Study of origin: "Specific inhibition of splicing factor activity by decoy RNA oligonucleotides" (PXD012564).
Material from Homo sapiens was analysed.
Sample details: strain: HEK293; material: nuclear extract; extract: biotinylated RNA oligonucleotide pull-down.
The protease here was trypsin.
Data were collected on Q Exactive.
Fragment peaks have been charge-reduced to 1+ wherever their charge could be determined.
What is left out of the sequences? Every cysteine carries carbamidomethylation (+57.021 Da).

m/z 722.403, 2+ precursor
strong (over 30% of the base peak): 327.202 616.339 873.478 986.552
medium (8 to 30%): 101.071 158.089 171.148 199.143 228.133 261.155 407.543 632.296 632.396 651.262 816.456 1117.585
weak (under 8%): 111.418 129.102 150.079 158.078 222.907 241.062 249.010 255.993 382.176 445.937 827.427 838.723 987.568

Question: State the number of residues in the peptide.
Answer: Length: 14 residues.

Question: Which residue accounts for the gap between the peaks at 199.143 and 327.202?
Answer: The gap is 128.059, which matches glutamine (Q), residue mass 128.059.

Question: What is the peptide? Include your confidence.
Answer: VVQMLGSLGGQINK - very high, 99%

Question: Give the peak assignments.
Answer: immonium Q = 101.07, y1-H2O = 129.10, a2 = 171.15, b2 = 199.14, int. VQ = 228.13, y2 = 261.16, b3 = 327.20, y6 = 616.34, y8 = 816.46, y9 = 873.48, y10 = 986.55, y11 = 1117.59